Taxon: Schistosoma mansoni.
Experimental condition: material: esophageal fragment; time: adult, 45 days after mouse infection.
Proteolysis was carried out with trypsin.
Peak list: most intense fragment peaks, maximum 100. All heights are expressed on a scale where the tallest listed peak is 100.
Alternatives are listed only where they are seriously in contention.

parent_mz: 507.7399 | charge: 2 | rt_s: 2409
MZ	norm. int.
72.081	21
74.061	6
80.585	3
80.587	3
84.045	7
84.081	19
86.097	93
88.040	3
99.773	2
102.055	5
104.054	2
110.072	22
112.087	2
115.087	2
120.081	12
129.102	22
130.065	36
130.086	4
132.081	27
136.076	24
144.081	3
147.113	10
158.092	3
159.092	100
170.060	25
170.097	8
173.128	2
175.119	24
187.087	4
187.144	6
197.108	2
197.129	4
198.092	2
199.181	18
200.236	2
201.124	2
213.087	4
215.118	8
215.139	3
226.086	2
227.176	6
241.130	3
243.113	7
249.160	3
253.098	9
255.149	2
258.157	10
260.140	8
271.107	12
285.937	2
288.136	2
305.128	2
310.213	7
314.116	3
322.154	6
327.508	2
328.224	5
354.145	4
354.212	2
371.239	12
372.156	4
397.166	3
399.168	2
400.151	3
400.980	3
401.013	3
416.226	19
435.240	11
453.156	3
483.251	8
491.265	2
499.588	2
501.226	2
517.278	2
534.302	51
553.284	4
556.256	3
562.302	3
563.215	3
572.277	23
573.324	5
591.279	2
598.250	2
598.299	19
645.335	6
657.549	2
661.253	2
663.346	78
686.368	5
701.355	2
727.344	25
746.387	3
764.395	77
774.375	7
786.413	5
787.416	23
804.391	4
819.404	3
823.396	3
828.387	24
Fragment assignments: y1 at 175.119 | y2 at 322.154 | y3 at 435.240 | y4 at 598.299 | y5 at 727.344 | y6 at 828.387 | b2 at 288.136 | y1-NH3 at 158.092 | y2-CH4SO at 258.157 | y2-NH3 at 305.128 | y3-CH4SO at 371.239 | y4-CH4SO at 534.302 | y5-CH4SO at 663.346 | y6-CH4SO at 764.395 | b3-H2O at 399.168 | a2 at 260.140 | imm T at 74.061 | imm E-H2O at 84.045 | imm L/I at 86.097 | imm E at 102.055 | imm M at 104.054 | imm R-NH3 at 112.087 | imm Y at 136.076 | imm W at 159.092
Putative IDs:
- WTEYLM[Oxidation]R, probability 0.99
Modified residues: oxidation on M6
Calculated monoisotopic mass: 1013.4641 Da
Precursor error: +1.2 ppm
Share of listed intensity explained: 54%
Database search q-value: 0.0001
From protein: Reticulocalbin-3 (A0A3Q0KPD3)
Residues: 126-132
Taxon: Schistosoma mansoni
Order not fixed by the main ion series: none